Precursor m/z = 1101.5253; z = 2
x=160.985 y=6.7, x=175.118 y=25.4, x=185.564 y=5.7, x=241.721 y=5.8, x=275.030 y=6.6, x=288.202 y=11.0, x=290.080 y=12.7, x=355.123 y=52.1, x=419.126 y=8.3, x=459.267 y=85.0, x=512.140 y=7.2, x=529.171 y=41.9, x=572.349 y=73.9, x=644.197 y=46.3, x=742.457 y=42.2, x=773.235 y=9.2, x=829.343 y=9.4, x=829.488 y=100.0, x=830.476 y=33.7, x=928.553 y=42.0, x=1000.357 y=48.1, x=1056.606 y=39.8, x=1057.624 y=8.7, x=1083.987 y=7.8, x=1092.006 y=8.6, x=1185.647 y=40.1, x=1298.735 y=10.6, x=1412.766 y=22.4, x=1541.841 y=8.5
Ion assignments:
175.118,y1 +R
288.202,y2 +L
459.267,y4 +GN
572.349,y5 +I
742.457,y7 +GI
829.488,y8 +S
928.553,y9 +V
1056.606,y10 +Q
1185.647,y11 +E
1298.735,y12 +L
1412.766,y13 +N
1541.841,y14 +E
773.235,b6-NH3
1000.357,b8-NH3
Rank 1: [+42.0106]-ENEMDENLEQVSGIIGNLR - 99%
Chemical formula: C90H148N26O36S; Theoretical neutral mass: 2201.0270 Da; Precursor error: +4.1 ppm; Cleavages seen: 12 of 18; Species: Homo sapiens; Observed mass: 2201.036 Da; Order not fixed by the main ion series: E1-D5, G13-I14, G16-N17

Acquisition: Origin (species): Homo sapiens. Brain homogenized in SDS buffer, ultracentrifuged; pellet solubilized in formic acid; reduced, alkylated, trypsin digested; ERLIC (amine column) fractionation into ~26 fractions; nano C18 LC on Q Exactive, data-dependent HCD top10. Sample conditions: run type: fraction series; material: post-mortem brain tissue; clinical group: dementia; fraction: ERLIC fraction 17. The sample was digested using trypsin. Fragmentation | HCD.